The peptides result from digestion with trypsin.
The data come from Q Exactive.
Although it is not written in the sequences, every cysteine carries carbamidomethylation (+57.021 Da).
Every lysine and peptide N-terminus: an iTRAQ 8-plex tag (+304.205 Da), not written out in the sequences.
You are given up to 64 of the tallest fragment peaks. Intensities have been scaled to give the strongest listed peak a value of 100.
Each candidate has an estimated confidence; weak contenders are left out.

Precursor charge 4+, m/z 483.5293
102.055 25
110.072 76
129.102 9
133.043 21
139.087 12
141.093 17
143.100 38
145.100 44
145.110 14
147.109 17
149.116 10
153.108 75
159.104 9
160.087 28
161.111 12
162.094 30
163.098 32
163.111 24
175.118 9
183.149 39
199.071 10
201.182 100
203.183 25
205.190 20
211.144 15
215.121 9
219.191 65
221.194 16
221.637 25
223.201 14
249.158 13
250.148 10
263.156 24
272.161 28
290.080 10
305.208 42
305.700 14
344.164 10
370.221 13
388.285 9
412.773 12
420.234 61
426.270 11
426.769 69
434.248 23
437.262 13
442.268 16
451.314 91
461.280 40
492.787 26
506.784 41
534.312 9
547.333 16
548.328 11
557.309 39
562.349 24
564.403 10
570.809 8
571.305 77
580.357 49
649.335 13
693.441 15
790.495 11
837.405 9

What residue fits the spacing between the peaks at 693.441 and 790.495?
Gap: 97.054 | Match: proline (P) | Residue mass: 97.053

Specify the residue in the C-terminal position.
Lysine, symbol K.

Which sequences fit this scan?
DKCEPLEK
Assignment confidence: very high, 99%

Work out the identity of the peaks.
y1 at 451.314, b4^2+ at 571.305, b2^2+ at 426.769, b1 at 420.234, y2 at 580.357, intact tag at 305.208, b3^2+ at 506.784, imm(E) at 102.055, y2-H2O at 562.349, imm(C(cam)) at 133.043, y3 at 693.441, y4 at 790.495

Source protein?
Alpha-1-acid glycoprotein 2 (ORM2, P19652), residues 181 to 188 (shared; other genes: 1).